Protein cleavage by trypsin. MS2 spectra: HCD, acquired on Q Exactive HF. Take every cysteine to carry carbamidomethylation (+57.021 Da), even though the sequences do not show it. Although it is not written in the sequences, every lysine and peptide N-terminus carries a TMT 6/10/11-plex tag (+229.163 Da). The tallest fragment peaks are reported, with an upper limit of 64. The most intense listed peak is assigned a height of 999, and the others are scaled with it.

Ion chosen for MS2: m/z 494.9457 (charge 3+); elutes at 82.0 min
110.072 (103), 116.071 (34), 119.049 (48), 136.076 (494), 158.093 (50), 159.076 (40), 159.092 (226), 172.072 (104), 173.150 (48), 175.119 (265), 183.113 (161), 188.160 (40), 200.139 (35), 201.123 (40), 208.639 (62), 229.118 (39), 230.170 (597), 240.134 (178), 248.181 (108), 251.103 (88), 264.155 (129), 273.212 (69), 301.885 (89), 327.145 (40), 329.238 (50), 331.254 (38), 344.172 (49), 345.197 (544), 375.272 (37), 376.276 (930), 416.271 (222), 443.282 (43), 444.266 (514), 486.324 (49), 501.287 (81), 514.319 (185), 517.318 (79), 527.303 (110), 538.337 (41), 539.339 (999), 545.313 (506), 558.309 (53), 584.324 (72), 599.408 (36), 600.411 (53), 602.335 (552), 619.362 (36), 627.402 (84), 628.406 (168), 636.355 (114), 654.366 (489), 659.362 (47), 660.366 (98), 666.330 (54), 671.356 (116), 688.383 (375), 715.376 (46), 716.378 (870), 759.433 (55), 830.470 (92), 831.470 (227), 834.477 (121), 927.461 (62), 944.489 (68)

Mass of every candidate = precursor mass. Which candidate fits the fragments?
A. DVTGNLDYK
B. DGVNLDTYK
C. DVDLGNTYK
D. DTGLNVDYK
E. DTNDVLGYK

Option A.

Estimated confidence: very high
Peaks accounted for:
imm(Y) 136.076
TG internal 159.076
GN internal 172.072
VT-H2O internal 183.113
VT internal 201.123
LD internal 229.118
tag ion 230.170
b1 345.197
y1 376.276
a2 416.271
b2 444.266
a3 517.318
b3-H2O 527.303
y2 539.339
b3 545.313
b4-H2O 584.324
b4 602.335
y3-H2O 636.355
y3 654.366
a5 688.383
b5 716.378
b7-NH3 927.461
b7 944.489